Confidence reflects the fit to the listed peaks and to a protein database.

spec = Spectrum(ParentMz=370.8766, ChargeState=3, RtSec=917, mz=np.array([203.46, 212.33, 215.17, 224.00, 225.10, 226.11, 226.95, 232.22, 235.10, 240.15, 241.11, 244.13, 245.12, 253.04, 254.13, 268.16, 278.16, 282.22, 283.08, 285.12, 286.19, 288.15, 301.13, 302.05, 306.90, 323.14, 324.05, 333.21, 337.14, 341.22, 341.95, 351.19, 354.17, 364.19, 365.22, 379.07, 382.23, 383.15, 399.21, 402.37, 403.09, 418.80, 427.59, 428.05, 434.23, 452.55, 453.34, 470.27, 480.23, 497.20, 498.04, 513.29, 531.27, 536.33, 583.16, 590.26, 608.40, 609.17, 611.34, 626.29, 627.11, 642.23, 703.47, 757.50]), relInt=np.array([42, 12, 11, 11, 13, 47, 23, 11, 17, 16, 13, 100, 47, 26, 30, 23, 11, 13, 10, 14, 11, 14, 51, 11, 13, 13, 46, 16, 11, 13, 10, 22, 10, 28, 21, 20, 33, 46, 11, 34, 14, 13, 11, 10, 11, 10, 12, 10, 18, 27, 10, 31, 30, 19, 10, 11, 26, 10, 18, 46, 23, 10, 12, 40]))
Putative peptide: KKPPEETGPK 0.99
Formula: C49H83N13O16
Error: -0.1 ppm
Explained intensity: 25%
Bond coverage: 6 of 9
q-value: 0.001
Measured neutral mass: 1109.608 Da
Residues whose order the peaks leave open: P4-E5, P9-K10
Peaks accounted for: 226.11 [y2-H2O or b4++], 244.13 [y2], 301.13 [y3], 354.17 [b3], 402.37 [y4], 428.05 [y8++], 434.23 [b8++ or b4-NH3], 531.27 [y5], 757.50 [y7]

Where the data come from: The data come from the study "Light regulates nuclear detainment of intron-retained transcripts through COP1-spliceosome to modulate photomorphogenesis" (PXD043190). Material from Arabidopsis thaliana was analysed. Sample conditions: genotype: DCS6 overexpression (YFP tag); treatment: immunoprecipitation bait DCS6 (YFP tag). Proteins were digested with trypsin. Instrument and fragmentation method: Orbitrap Fusion, HCD. Expect fragment mass errors of up to 0.5 m/z.